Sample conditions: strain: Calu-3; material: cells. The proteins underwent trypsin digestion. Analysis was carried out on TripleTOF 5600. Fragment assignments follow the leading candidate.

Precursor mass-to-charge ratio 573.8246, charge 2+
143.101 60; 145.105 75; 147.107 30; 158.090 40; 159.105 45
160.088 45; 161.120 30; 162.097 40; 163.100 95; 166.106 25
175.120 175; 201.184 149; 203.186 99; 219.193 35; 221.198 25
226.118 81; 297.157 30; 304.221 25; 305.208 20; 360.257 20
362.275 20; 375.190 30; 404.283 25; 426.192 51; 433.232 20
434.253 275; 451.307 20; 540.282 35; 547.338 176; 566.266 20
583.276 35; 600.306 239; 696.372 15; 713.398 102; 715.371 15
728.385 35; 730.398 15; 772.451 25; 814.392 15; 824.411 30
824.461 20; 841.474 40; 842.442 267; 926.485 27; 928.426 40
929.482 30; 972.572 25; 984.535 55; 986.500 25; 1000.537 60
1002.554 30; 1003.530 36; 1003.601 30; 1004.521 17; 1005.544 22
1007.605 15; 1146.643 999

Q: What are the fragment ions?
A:
- 175.120: y1 +R
- 600.306: y5
- 713.398: y6 +I
- 434.253: b1 +[iTRAQ8plex]-E
- 547.338: b2 +I
- 772.451: b4 +PQ
- 158.090: y1-NH3
- 583.276: y5-NH3
- 696.372: y6-NH3
- 1146.643: prec
- 297.157: internal-PQA

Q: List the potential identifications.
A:
1. [iTRAQ8plex]-EIPQAER (confidence 90%)